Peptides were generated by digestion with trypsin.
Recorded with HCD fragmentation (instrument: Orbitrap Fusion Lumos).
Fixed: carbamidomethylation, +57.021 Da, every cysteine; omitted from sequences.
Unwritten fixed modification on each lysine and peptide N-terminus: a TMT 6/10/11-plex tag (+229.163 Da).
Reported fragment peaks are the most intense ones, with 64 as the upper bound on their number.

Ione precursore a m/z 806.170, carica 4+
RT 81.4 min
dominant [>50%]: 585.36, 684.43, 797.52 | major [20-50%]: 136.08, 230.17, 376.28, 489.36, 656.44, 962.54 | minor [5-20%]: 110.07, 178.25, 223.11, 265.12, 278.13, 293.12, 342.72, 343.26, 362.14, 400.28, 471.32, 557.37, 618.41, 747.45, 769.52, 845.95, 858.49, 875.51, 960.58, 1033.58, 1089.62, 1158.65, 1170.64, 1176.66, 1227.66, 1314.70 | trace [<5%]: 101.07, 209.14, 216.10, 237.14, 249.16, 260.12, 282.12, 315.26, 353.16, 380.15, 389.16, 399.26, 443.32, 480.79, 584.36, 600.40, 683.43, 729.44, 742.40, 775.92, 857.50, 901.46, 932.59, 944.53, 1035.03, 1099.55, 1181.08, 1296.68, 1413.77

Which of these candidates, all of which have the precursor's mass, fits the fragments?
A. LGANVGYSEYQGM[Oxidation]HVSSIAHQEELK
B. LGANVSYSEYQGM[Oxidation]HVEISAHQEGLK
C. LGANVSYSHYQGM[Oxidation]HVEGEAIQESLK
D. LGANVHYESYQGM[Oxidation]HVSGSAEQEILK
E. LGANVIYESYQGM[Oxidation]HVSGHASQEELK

Option E.

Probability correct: 99%
Peaks accounted for:
101.07  immonium Q
110.07  immonium H
136.08  immonium Y
209.14  int HV-CO
216.10  int SQ
230.17  tag ion
237.14  int HV
265.12  int YE-CO
282.12  int SGH
293.12  int YE
315.26  a1
343.26  b1
353.16  int SGHA
362.14  int YES-H2O
376.28  y1
380.15  int YES
400.28  b2
443.32  a3
471.32  b3
489.36  y2
557.37  a4
585.36  b4
600.40  y3-H2O
618.41  y3
656.44  a5
684.43  b5
729.44  y4-H2O
747.45  y4
769.52  a6
775.92  y12++
797.52  b6
857.50  y5-H2O
858.49  y5-NH3
875.51  y5
932.59  a7
944.53  y6-H2O
960.58  b7
962.54  y6
1033.58  y7
1089.62  b8
1158.65  b9-H2O
1170.64  y8
1176.66  b9
1227.66  y9
1296.68  y10-H2O
1314.70  y10
1413.77  y11